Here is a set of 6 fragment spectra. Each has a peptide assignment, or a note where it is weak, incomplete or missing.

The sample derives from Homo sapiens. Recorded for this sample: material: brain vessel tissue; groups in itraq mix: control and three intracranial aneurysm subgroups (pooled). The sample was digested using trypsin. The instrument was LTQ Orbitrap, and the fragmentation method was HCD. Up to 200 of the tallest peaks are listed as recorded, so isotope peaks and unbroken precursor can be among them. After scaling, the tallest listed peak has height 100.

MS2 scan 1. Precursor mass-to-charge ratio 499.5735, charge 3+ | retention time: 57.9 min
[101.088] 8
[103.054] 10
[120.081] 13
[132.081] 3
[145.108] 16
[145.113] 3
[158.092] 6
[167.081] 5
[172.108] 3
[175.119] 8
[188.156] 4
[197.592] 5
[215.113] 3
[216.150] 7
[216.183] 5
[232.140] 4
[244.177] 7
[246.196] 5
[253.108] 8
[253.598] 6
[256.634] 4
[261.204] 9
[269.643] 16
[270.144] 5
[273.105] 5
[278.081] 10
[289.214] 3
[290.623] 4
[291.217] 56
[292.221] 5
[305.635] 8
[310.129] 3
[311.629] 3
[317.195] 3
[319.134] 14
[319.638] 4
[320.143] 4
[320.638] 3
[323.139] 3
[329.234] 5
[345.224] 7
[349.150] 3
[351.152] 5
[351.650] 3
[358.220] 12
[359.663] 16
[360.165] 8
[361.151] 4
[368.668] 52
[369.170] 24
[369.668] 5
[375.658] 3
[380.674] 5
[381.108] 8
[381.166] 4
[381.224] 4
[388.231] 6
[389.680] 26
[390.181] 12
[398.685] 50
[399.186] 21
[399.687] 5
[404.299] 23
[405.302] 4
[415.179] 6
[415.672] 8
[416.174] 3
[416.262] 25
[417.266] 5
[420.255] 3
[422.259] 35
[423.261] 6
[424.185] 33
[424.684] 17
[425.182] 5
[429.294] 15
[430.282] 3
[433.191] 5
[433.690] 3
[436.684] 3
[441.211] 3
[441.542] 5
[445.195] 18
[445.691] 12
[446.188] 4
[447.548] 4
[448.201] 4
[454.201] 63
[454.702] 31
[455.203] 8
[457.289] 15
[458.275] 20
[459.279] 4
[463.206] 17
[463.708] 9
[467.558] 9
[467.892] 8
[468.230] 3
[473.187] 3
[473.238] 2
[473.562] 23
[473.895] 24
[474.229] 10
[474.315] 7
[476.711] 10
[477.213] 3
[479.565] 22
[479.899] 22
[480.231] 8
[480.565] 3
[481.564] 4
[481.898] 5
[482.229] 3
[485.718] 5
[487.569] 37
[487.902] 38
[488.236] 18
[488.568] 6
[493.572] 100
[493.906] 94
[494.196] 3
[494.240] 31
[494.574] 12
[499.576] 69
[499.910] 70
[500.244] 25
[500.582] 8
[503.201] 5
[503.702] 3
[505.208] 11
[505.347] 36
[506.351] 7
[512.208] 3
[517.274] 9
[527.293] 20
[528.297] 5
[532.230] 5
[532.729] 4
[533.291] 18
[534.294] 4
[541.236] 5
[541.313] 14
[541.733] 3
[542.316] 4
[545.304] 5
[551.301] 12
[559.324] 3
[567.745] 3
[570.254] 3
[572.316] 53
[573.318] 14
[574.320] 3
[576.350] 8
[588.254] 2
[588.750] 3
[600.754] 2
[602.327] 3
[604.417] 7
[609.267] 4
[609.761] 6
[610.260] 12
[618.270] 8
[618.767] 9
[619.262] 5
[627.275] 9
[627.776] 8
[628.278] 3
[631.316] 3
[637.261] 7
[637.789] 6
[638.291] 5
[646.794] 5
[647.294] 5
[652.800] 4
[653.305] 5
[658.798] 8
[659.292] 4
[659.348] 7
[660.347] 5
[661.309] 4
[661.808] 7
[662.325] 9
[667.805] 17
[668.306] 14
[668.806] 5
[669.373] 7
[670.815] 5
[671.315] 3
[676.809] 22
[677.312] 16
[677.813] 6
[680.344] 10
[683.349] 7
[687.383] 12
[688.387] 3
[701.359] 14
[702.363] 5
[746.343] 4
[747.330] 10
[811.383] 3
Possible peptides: unidentified

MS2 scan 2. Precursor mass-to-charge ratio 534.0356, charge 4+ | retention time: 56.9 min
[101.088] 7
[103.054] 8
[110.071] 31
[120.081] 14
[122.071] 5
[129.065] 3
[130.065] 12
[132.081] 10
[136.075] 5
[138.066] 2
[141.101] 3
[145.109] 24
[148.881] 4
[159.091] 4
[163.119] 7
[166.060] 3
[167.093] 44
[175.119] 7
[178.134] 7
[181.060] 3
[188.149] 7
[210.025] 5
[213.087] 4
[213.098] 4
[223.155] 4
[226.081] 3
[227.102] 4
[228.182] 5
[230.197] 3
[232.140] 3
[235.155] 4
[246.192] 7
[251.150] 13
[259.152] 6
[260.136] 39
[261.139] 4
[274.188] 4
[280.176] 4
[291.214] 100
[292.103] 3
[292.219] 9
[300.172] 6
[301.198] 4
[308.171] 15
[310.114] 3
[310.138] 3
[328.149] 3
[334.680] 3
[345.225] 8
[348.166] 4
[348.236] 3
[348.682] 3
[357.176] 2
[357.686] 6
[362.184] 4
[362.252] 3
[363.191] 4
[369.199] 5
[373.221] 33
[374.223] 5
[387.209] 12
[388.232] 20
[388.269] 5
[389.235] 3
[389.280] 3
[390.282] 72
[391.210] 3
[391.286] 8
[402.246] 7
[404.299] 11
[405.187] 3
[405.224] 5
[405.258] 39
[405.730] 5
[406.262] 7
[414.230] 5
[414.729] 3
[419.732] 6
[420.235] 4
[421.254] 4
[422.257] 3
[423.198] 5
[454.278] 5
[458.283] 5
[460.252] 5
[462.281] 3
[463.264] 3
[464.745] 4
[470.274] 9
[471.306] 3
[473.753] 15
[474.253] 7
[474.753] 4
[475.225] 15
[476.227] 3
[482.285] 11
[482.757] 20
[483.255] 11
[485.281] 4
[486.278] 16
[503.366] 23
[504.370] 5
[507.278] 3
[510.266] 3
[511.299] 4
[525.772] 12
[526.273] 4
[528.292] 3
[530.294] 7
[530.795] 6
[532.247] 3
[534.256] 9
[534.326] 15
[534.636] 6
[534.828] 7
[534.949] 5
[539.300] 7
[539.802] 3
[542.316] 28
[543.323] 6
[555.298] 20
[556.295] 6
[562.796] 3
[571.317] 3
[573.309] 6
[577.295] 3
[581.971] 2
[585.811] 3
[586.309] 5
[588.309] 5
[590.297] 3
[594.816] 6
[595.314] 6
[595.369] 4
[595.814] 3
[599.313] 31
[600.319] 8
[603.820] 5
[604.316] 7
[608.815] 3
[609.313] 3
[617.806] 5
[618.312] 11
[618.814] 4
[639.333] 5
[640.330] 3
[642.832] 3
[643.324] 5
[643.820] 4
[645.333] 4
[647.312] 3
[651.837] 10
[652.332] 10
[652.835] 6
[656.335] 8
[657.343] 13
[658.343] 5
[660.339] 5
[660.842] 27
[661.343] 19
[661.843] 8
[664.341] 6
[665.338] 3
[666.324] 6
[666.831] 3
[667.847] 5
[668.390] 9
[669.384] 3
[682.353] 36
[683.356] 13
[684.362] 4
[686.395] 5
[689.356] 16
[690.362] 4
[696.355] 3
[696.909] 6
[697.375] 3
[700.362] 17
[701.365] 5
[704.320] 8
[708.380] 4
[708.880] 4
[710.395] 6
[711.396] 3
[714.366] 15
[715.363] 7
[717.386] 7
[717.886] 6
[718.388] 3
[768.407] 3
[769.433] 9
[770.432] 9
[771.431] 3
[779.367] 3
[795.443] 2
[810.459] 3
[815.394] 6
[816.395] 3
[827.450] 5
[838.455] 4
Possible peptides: {"(itraq4)-DLPETLNELHLDH(cam)NK(itraq4)": 0.45, "(itraq4)-DLPETLNELHLD(cam)HNK(itraq4)": 0.25}
Localization is not certain.
Fragment assignments (best match):
291.214: y1
405.258: y2
300.172: y3(2+)
714.366: y4
357.686: y4(2+)
827.450: y5
414.230: y5(2+)
482.757: y6(2+)
539.300: y7(2+)
603.820: y8(2+)
660.842: y9(2+)
717.386: y10(2+)
260.136: b1
373.221: b2
470.274: b3
599.313: b4
700.362: b5
274.188: y1-NH3
388.232: y2-NH3
696.355: y4-H2O
348.682: y4-H2O(2+)
405.224: y5-H2O(2+)
473.753: y6-H2O(2+)
530.294: y7-H2O(2+)
594.816: y8-H2O(2+)
595.314: y8-NH3(2+)
651.837: y9-H2O(2+)
708.380: y10-H2O(2+)
682.353: b5-H2O
795.443: b6-H2O
645.333: b10-NH3(2+)
232.140: a1
345.225: a2
223.155: internal LH-CO
227.102: internal PE
251.150: internal LH
310.114: internal DH(cam)
310.138: internal PET-H2O
328.149: internal PET
357.176: internal LNE
423.198: internal LDH(cam)
110.071: Imm-H
145.109: tag ion
261.139: b1 iso1
292.219: y1 iso1
374.223: b2 iso1
389.235: y2-NH3 iso1
406.262: y2 iso1
414.729: y5(2+) iso1
474.253: y6-H2O(2+) iso1
474.753: y6-H2O(2+) iso2
483.255: y6(2+) iso1
530.795: y7-H2O(2+) iso1
539.802: y7(2+) iso1
595.814: y8-NH3(2+) iso1
600.319: b4 iso1
604.316: y8(2+) iso1
661.343: y9(2+) iso1
661.843: y9(2+) iso2
683.356: b5-H2O iso1
684.362: b5-H2O iso2
701.365: b5 iso1
708.880: y10-H2O(2+) iso1
715.363: y4 iso1
717.886: y10(2+) iso1
718.388: y10(2+) iso2

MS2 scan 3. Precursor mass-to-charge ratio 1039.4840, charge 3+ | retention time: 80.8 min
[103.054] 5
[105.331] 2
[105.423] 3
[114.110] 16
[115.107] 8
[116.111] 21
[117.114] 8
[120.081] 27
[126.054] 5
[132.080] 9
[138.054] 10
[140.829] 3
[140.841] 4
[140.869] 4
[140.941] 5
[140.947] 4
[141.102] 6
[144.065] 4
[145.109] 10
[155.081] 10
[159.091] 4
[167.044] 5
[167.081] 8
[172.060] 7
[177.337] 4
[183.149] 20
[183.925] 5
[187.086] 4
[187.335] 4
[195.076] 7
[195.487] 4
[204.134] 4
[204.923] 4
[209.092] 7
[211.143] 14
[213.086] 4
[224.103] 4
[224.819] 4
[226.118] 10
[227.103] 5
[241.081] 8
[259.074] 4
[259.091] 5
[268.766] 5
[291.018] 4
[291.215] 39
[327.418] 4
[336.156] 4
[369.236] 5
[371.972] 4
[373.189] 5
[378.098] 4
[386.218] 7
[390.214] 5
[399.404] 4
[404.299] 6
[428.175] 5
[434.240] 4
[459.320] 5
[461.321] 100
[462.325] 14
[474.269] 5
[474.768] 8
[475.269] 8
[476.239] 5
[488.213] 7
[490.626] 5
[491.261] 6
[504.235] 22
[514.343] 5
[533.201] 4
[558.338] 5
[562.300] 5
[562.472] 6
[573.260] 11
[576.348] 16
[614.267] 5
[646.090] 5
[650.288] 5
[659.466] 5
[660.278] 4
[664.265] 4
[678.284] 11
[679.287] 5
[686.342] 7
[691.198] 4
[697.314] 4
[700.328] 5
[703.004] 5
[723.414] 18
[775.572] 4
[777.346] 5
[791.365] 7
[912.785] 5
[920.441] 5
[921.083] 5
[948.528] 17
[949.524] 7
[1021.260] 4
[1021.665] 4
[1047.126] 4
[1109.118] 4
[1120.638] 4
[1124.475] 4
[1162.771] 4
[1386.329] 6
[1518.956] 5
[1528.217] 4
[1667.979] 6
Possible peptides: {"(itraq4)-NMNC(pam)IEM(ox)GGNPLENSGFEPGAFDGLK(itraq4)": 0.35}
Fragment assignments:
291.215: y1
404.299: y2
461.321: y3
576.348: y4
723.414: y5
948.528: y8
474.768: y8(2+)
504.235: b3
678.284: b4
791.365: b5
1124.475: b8
558.338: y4-H2O
660.278: b4-H2O
476.239: a3
650.288: a4
226.118: internal PGA
373.189: internal PGAF
488.213: internal PGAFD
120.081: Imm-F
145.109: tag ion
114.110: reporter
115.107: reporter
116.111: reporter
117.114: reporter
462.325: y3 iso1
475.269: y8(2+) iso1
679.287: b4 iso1
949.524: y8 iso1

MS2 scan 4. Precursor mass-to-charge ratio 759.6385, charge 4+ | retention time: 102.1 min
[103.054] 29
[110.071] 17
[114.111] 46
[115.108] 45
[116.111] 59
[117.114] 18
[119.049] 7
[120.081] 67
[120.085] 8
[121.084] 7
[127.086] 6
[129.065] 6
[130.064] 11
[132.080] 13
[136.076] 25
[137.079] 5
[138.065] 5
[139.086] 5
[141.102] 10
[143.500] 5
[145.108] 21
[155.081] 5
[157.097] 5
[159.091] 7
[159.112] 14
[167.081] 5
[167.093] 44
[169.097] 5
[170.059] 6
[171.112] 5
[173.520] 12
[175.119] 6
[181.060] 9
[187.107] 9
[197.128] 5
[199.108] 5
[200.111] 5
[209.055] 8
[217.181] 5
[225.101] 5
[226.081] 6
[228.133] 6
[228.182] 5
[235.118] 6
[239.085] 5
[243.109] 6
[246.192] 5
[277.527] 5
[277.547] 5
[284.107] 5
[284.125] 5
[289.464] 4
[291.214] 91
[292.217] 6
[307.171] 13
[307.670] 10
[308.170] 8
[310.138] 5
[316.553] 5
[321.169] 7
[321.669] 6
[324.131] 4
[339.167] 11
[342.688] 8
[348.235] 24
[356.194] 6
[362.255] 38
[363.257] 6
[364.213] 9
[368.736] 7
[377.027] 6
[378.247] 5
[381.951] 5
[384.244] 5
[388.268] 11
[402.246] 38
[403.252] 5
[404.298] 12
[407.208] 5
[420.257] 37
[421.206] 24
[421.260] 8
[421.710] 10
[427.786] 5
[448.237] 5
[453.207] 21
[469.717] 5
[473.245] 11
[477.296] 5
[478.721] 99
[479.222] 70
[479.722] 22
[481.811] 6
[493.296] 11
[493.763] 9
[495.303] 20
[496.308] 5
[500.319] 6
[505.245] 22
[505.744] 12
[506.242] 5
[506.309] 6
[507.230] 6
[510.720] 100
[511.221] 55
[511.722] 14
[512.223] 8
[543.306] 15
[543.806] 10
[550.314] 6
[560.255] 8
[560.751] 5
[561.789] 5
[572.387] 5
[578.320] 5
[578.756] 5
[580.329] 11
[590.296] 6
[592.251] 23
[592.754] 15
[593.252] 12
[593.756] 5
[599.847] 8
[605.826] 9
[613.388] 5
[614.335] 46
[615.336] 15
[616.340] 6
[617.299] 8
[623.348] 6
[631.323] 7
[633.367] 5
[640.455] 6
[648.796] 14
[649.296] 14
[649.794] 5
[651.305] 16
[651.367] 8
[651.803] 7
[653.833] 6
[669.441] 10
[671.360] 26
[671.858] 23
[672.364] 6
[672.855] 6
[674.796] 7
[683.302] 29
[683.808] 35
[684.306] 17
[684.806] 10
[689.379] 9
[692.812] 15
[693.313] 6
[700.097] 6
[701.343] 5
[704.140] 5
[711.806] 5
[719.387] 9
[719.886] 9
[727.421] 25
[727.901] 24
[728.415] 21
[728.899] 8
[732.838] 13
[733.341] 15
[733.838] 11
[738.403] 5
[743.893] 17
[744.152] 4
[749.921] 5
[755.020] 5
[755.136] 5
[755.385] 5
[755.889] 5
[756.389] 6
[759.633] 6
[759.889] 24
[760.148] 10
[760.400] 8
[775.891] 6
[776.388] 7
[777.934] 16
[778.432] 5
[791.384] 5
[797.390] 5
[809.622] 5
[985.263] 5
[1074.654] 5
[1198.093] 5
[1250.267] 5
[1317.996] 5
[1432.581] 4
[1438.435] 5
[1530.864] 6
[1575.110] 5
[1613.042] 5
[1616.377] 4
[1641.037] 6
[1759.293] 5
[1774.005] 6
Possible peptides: {"(itraq4)-RM(ox)PC(cam)AEDYLSVVLNQLC(cam)VLH(cam)EK(itraq4)": 0.45, "(itraq4)-RMP(ox)C(cam)AEDYLSVVLNQLC(cam)VLH(cam)EK(itraq4)": 0.30}
Localization is not certain.
Fragment assignments (best match):
291.214: y1
420.257: y2
614.335: y3
727.421: y4
364.213: y4(2+)
493.763: y6(2+)
671.360: y9(2+)
727.901: y10(2+)
453.207: b6(2+)
510.720: b7(2+)
592.251: b8(2+)
648.796: b9(2+)
791.384: b12(2+)
402.246: y2-H2O
605.826: y8-NH3(2+)
719.387: y10-NH3(2+)
384.244: b2-CH4SO
683.302: b10-H2O(2+)
732.838: b11-H2O(2+)
755.136: prec-H2O(4+)
755.385: prec-NH3(4+)
759.633: prec(4+)
356.194: internal LNQ
110.071: Imm-H
136.076: Imm-Y
145.108: tag ion
114.111: reporter
115.108: reporter
116.111: reporter
117.114: reporter
137.079: Imm-Y iso1
292.217: y1 iso1
403.252: y2-H2O iso1
421.260: y2 iso1
511.221: b7(2+) iso1
511.722: b7(2+) iso2
512.223: b7(2+) iso3
592.754: b8(2+) iso1
593.252: b8(2+) iso2
593.756: b8(2+) iso3
615.336: y3 iso1
616.340: y3 iso2
649.296: b9(2+) iso1
649.794: b9(2+) iso2
671.858: y9(2+) iso1
672.364: y9(2+) iso2
683.808: b10-H2O(2+) iso1
684.306: b10-H2O(2+) iso2
684.806: b10-H2O(2+) iso3
719.886: y10-NH3(2+) iso1
733.341: b11-H2O(2+) iso1
733.838: b11-H2O(2+) iso2

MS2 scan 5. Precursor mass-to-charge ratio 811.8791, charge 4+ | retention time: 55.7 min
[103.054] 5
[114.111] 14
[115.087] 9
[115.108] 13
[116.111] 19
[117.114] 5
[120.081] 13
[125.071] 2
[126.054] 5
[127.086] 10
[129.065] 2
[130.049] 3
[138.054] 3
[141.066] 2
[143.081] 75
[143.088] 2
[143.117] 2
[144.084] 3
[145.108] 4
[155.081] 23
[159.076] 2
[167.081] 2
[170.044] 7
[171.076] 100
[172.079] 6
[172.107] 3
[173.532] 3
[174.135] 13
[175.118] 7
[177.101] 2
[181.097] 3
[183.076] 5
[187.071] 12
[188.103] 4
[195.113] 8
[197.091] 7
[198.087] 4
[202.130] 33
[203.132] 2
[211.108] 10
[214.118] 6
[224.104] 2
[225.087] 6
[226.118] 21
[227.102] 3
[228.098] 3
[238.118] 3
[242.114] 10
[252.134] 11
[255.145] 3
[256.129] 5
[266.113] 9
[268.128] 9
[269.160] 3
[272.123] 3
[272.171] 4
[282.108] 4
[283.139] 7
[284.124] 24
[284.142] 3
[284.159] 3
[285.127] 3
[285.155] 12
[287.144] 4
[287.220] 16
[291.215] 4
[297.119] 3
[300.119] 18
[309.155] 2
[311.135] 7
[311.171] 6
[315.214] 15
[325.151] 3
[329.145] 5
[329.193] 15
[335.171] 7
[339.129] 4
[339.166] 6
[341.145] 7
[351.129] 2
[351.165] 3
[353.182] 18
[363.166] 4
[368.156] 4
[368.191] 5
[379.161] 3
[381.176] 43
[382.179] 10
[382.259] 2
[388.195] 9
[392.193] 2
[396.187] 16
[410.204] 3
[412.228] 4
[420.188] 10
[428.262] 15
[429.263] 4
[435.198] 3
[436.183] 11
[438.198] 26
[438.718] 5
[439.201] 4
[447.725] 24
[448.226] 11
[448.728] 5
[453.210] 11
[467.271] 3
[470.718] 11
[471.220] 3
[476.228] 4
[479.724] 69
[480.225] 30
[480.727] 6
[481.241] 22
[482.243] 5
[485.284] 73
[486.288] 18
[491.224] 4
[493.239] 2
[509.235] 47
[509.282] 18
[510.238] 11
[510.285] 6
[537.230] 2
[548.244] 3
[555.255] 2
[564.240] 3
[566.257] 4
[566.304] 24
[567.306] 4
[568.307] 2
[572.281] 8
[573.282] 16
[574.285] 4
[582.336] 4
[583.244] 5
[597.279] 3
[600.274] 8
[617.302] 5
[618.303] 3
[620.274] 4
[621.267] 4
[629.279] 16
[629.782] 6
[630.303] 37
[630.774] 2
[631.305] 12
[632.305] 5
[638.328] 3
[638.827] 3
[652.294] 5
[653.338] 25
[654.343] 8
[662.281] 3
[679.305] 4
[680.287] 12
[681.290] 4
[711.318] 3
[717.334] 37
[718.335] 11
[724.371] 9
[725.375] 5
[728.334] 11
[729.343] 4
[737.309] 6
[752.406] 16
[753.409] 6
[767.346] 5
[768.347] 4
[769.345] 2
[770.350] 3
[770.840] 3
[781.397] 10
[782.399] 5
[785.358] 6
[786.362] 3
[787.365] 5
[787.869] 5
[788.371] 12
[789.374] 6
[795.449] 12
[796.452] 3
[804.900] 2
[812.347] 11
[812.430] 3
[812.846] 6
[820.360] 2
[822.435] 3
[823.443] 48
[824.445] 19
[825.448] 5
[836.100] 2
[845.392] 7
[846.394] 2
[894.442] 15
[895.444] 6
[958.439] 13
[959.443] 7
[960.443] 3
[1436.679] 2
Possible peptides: {"(itraq4)-GLP(ox)GPP(ox)GAP(ox)GPQGFQGPPGEP(ox)GEP(ox)GASGPM(ox)GPR": 0.35, "(itraq4)-GLP(ox)GPP(ox)GAPGPQGFQGPP(ox)GEP(ox)GEP(ox)GASGPM(ox)GPR": 0.35}
Localization is not certain.
Fragment assignments (best match):
175.118: y1
272.171: y2
329.193: y3
476.228: y4
573.282: y5
287.144: y5(2+)
630.303: y6
717.334: y7
788.371: y8
845.392: y9
958.439: y10
479.724: y10(2+)
629.279: y13(2+)
770.840: y16(2+)
202.130: b1
315.214: b2
428.262: b3
485.284: b4
582.336: b5
752.406: b7
823.443: b8
255.145: y2-NH3
412.228: y4-CH4SO
509.282: y5-CH4SO
566.304: y6-CH4SO
653.338: y7-CH4SO
724.371: y8-CH4SO
781.397: y9-CH4SO
894.442: y10-CH4SO
447.725: y10-CH4SO(2+)
470.718: y10-H2O(2+)
564.240: y12-NH3(2+)
597.279: y13-CH4SO(2+)
620.274: y13-H2O(2+)
467.271: b4-H2O
174.135: a1
287.220: a2
795.449: a8
242.114: internal P(ox)GA
252.134: internal GPP
266.113: internal PGE-H2O
268.128: internal P(ox)GP
282.108: internal GEP(ox)-H2O
283.139: internal GPQ
284.124: internal PGE
284.159: internal LP(ox)G
300.119: internal GEP(ox)
309.155: internal GPPG
325.151: internal GPP(ox)G
329.145: internal P(ox)GAS
339.166: internal PP(ox)GA
381.176: internal P(ox)GPP(ox)
396.187: internal P(ox)GPQ
438.198: internal P(ox)GPP(ox)G
453.210: internal P(ox)GPQG
509.235: internal P(ox)GPP(ox)GA
600.274: internal P(ox)GPQGF
120.081: Imm-F
145.108: tag ion
114.111: reporter
115.108: reporter
116.111: reporter
117.114: reporter
203.132: b1 iso1
284.142: internal GPQ iso1
285.127: internal PGE iso1
382.179: internal P(ox)GPP(ox) iso1
429.263: b3 iso1
439.201: internal P(ox)GPP(ox)G iso1
448.226: y10-CH4SO(2+) iso1
448.728: y10-CH4SO(2+) iso2
471.220: y10-H2O(2+) iso1
480.225: y10(2+) iso1
480.727: y10(2+) iso2
486.288: b4 iso1
510.238: internal P(ox)GPP(ox)GA iso1
510.285: y5-CH4SO iso1
567.306: y6-CH4SO iso1
568.307: y6-CH4SO iso2
574.285: y5 iso1
629.782: y13(2+) iso1
631.305: y6 iso1
632.305: y6 iso2
654.343: y7-CH4SO iso1
718.335: y7 iso1
725.375: y8-CH4SO iso1
753.409: b7 iso1
782.399: y9-CH4SO iso1
789.374: y8 iso1
796.452: a8 iso1
824.445: b8 iso1
825.448: b8 iso2
846.394: y9 iso1
895.444: y10-CH4SO iso1
959.443: y10 iso1
960.443: y10 iso2

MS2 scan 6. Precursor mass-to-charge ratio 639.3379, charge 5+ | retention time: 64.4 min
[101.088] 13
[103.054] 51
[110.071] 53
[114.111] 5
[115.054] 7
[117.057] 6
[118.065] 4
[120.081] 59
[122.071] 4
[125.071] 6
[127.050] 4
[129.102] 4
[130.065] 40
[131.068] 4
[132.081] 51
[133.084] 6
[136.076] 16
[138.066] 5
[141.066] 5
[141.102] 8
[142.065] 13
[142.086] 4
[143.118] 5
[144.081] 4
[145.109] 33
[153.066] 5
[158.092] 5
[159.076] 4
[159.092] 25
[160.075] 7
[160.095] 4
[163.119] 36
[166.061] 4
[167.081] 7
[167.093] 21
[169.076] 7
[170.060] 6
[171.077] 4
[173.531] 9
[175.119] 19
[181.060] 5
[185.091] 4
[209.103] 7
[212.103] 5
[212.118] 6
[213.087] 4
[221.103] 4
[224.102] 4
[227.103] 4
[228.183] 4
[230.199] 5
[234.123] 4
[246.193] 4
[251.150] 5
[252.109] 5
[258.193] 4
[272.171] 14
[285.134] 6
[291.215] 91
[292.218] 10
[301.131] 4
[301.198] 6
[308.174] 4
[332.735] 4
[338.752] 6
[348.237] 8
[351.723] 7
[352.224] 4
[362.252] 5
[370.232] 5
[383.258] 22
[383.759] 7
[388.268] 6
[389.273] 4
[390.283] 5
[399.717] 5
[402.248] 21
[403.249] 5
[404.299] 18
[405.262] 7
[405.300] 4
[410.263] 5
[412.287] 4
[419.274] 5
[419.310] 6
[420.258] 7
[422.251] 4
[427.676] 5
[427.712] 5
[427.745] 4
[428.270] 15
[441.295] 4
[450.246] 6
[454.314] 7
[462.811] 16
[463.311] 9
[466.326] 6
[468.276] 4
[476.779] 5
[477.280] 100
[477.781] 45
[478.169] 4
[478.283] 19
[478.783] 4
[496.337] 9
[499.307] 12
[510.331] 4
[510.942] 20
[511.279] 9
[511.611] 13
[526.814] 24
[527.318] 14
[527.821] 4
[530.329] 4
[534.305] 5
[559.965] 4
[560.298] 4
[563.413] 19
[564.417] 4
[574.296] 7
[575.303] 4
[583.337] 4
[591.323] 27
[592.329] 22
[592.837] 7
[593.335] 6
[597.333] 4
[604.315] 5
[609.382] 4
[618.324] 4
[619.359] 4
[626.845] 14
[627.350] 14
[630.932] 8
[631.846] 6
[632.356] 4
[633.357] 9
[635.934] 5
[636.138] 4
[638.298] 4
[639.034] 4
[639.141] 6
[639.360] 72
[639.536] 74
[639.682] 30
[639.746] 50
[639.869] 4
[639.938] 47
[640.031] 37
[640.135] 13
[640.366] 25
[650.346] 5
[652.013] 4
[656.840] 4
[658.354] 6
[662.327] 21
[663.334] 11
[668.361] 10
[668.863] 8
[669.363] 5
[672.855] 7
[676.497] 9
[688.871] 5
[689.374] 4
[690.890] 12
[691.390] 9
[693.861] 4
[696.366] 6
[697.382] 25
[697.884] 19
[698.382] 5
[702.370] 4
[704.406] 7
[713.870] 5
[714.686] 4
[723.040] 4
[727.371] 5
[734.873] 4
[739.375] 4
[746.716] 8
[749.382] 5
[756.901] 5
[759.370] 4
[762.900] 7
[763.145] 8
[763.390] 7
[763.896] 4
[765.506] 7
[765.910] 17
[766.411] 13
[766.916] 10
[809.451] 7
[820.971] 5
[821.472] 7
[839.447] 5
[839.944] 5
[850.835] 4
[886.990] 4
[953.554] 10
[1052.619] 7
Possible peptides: {"(itraq4)-LVRPEVDVMC(cam)TAFHD(-h2o)NEETFLK(itraq4)K(itraq4)": 0.15, "(itraq4)-LVRPEVDVMC(cam)TAFHDNE(-h2o)ETFLK(itraq4)K(itraq4)": 0.10, "(itraq4)-LVRPEVDVMC(cam)TAFHDNEE(-h2o)TFLK(itraq4)K(itraq4)": 0.10}
Localization is not certain.
Fragment assignments (best match):
291.215: y1
563.413: y2
676.497: y3
338.752: y3(2+)
412.287: y4(2+)
462.811: y5(2+)
697.382: y9(2+)
765.910: y10(2+)
510.942: y10(3+)
839.447: y11(2+)
559.965: y11(3+)
258.193: b1
370.232: b5(2+)
953.554: b7
477.280: b7(2+)
1052.619: b8
526.814: b8(2+)
688.871: y9-NH3(2+)
756.901: y10-H2O(2+)
496.337: b3-NH3
468.276: b7-H2O(2+)
713.870: b11-H2O(2+)
749.382: b12-H2O(2+)
230.199: a1
635.934: prec-NH3(5+)
478.169: internal HD(-h2o)NE
110.071: Imm-H
120.081: Imm-F
145.109: tag ion
114.111: reporter
292.218: y1 iso1
463.311: y5(2+) iso1
477.781: b7(2+) iso1
478.283: b7(2+) iso2
478.783: b7(2+) iso3
511.279: y10(3+) iso1
511.611: y10(3+) iso2
527.318: b8(2+) iso1
527.821: b8(2+) iso2
560.298: y11(3+) iso1
564.417: y2 iso1
636.138: prec-NH3(5+) iso1
689.374: y9-NH3(2+) iso1
697.884: y9(2+) iso1
698.382: y9(2+) iso2
766.411: y10(2+) iso1
766.916: y10(2+) iso2
839.944: y11(2+) iso1